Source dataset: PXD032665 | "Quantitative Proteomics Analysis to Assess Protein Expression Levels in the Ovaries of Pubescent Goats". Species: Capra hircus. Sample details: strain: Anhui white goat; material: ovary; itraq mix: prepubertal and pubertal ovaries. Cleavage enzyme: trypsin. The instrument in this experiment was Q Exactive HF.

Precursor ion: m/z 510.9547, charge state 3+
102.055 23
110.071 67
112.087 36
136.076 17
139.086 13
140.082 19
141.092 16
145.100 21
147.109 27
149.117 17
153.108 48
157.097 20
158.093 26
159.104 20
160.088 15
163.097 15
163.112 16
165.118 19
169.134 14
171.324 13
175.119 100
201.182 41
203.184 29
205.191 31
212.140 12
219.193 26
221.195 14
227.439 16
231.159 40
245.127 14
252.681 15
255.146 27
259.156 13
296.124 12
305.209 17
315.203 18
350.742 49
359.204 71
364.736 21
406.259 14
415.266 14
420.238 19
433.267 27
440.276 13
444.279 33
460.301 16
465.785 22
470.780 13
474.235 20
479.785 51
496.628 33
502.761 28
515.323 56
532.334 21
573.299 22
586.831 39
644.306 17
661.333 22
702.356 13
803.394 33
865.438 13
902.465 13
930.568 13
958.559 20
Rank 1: (itraq8)-RAPVTEVDSPR - 0.99
Theoretical neutral mass: 1529.8469 Da; Precursor mass error: -3.0 ppm; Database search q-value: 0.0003; Measured neutral mass: 1529.842 Da; Order taken from the database: A2-P3, S9-P10
Peak labels: y1 = 175.119, y3 = 359.204, y4 = 474.235, y5 = 573.299, y6 = 702.356, y7 = 803.394, y8 = 902.465, b1 2+ = 231.159, b3 2+ = 315.203, b4 2+ = 364.736, b5 2+ = 415.266, b6 = 958.559, b6 2+ = 479.785, b8 2+ = 586.831, y1-NH3 = 158.093, y2-NH3 = 255.146, b2-NH3 = 515.323, b5-H2O 2+ = 406.259, b6-H2O 2+ = 470.780, a6 = 930.568, imm. E = 102.055, imm. R-NH3 = 112.087